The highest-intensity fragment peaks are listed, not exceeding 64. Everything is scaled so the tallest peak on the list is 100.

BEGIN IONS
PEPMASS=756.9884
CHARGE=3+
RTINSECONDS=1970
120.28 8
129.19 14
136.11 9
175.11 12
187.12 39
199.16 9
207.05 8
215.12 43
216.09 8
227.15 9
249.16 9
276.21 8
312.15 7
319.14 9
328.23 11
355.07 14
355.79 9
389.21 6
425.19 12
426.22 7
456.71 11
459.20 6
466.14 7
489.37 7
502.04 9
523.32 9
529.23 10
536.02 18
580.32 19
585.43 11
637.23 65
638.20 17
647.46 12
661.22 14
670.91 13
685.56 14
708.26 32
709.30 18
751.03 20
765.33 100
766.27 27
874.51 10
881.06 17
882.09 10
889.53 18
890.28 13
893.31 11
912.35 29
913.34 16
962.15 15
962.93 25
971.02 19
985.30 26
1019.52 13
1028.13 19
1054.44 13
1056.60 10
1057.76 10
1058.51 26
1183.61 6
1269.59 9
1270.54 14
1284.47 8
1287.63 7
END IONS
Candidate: SGGGGGRFSSC[+31.9898]GGGGGSFGAGGGFGSR [70%]
Measured neutral mass: 2267.943 Da
Annotation: 175.11 y(1), 319.14 y(3), 466.14 y(4), 523.32 y(5), 580.32 y(6), 637.23 y(7), 708.26 y(8), 765.33 y(9), 912.35 y(10), 456.71 y(10)^2, 1284.47 y(16), 187.12 b(6)^2, 529.23 b(7), 985.30 b(11), 1270.54 b(16), 355.07 b(6)-H2O, 893.31 b(23)-H2O^2, 751.03 precursor-H2O^3, 638.20 y(7) isotope, 709.30 y(8) isotope, 766.27 y(9) isotope, 913.34 y(10) isotope

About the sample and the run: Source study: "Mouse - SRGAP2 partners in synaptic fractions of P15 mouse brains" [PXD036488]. Organism of origin: Mus musculus. Conditions of this sample: strain: Swiss; material: brain synaptic membrane fraction; time: postnatal day 15; extract: co-immunoprecipitation, on-bead tryptic digest. The protease used was trypsin. Mass spectrometer Orbitrap Fusion, fragmentation HCD. Fragments were measured at unit resolution, so match them within 0.5 m/z.